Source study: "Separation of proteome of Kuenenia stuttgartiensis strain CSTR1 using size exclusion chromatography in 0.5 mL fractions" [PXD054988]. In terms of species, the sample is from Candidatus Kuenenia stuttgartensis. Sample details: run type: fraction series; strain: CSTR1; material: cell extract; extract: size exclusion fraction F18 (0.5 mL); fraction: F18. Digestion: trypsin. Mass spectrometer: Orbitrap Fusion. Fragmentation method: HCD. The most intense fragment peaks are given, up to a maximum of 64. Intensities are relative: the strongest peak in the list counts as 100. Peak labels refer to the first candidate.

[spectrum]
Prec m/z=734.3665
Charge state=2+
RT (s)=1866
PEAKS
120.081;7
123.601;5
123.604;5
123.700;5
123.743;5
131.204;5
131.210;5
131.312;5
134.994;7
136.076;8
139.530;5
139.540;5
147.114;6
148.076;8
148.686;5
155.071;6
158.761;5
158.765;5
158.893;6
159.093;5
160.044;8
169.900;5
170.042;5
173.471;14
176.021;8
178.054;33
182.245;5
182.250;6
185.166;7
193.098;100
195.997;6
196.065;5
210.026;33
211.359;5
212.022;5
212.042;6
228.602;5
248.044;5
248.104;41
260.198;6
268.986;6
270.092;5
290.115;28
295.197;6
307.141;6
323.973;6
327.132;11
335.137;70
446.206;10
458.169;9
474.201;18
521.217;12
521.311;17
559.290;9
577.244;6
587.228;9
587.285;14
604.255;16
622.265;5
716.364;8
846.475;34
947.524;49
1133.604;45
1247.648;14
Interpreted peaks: 120.081 = imm(F), 136.076 = imm(Y), 147.114 = y1, 159.093 = imm(W), 193.098 = a1, 260.198 = y2, 307.141 = a2, 327.132 = internal PDN, 335.137 = b2, 474.201 = internal PDNF, 521.217 = b3, 521.311 = y4, 587.285 = internal PDNFL, 604.255 = b4-H2O, 622.265 = b4, 716.364 = y6-NH3, 846.475 = y7, 947.524 = y8, 1133.604 = y9, 1247.648 = y10
Suggested sequence: (+57.02)-YNWTIPDNFLK
Certainty: 0.85
Modifications: carbamidomethylation on the N-terminus
Chemical formula: C70H98N16O19
Monoisotopic mass: 1466.7194 Da
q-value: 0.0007
Residues whose order the peaks leave open: I5-D7, N8-F9